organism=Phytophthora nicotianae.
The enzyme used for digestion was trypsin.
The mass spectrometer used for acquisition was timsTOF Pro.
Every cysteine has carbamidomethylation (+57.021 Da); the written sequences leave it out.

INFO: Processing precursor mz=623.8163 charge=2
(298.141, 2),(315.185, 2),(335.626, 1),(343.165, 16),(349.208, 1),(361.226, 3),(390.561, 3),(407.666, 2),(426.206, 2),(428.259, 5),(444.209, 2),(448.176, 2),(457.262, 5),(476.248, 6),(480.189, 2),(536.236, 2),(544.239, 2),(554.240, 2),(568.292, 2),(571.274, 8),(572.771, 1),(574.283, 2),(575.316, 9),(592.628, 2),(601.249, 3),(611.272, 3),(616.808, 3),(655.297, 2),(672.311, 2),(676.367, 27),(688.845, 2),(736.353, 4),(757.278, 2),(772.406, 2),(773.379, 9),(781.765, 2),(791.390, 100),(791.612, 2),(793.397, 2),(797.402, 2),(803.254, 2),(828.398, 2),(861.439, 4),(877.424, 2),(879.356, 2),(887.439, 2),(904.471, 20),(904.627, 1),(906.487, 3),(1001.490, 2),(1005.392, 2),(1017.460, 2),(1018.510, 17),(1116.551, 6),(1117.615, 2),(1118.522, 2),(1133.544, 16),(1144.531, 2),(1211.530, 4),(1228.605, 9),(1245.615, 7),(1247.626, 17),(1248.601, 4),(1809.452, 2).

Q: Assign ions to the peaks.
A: y3 361.226, y4 476.248, y5 575.316, y6 676.367, y7 791.390, y8 904.471, y9 1018.510, y10 1133.544, b3 343.165, b5 571.274, b6 672.311, y7-H2O 773.379, y8-NH3 887.439, y9-NH3 1001.490, b5-NH3 554.240, b6-NH3 655.297, internal NIDT 444.209

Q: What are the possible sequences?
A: LDNIDTVDVSR 0.99